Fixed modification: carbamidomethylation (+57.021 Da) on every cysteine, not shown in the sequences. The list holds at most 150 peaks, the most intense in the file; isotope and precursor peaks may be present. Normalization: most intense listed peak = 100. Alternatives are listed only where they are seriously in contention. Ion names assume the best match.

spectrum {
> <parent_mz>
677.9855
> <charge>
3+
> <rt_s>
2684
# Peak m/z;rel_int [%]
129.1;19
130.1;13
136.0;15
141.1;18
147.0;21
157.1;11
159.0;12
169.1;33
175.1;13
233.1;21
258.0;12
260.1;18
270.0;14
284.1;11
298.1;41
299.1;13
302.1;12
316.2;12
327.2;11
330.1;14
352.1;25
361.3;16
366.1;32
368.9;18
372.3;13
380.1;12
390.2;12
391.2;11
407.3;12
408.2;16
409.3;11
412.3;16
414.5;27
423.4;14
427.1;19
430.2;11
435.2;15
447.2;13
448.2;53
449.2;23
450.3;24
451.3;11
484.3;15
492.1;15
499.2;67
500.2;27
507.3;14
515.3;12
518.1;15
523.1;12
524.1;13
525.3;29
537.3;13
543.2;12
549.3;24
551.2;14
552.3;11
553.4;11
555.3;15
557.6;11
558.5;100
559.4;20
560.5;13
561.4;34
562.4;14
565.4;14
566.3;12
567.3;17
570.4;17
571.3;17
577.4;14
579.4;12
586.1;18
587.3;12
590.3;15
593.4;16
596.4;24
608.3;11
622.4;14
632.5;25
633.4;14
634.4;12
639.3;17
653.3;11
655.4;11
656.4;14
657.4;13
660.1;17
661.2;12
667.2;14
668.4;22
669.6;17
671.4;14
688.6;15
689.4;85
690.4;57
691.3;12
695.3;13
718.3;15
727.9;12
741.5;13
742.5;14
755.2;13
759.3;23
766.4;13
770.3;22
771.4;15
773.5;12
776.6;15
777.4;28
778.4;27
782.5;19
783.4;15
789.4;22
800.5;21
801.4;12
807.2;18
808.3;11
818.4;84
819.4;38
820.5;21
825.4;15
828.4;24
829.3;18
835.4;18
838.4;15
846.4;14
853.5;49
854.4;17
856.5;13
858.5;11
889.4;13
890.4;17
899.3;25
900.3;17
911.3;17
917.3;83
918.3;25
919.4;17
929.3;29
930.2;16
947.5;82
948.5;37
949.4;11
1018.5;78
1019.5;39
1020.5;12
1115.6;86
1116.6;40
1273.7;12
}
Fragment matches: 129.1 y1-18; 136.0 Imm-Y; 147.0 y1; 352.1 b3; 361.3 y3; 430.2 y4-18; 448.2 y4; 499.2 b4; 500.2 b4 isotope; 543.2 b10^2+; 558.5 y11^2+; 561.4 y5; 562.4 y5 isotope; 632.5 y6; 671.4 y7-18; 689.4 y7; 759.3 b6; 800.5 y8-18; 818.4 y8; 819.4 y8 isotope; 846.4 b7; 917.3 b8; 918.3 b8 isotope; 947.5 y9; 948.5 y9 isotope; 1018.5 y10; 1019.5 y10 isotope; 1115.6 y11; 1116.6 y11 isotope; 1273.7 y13
Proposed peptide: M(ox)GFM(ox)PYSAPAEEGAISTLK
P(correct): 99%
Close rivals: none close
Modifications: oxidation on M1 and oxidation on M4
Formula: C89H138N20O30S2
Calculated mass: 2030.9329 Da
Observed mass: 2030.935 Da
Order not shown by the fragments: M1-F3, P5-Y6, T17-L18

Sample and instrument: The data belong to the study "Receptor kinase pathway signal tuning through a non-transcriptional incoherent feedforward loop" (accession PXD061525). The sample was taken from Arabidopsis thaliana. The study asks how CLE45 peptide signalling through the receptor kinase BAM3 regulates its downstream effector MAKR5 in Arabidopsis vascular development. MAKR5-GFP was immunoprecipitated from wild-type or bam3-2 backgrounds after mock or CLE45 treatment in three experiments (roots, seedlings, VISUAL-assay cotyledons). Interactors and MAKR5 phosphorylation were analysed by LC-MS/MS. Conditions of this sample: treatment: CLE45 peptide; material: roots; dose: 20 nM; time: 3 h treatment; extract: anti-GFP immunoprecipitate, gel lane 15-250 kDa. Proteolysis was carried out with trypsin. The mass spectrometer used for acquisition was Orbitrap Fusion. MS2 resolution: low (0.5 m/z tolerance).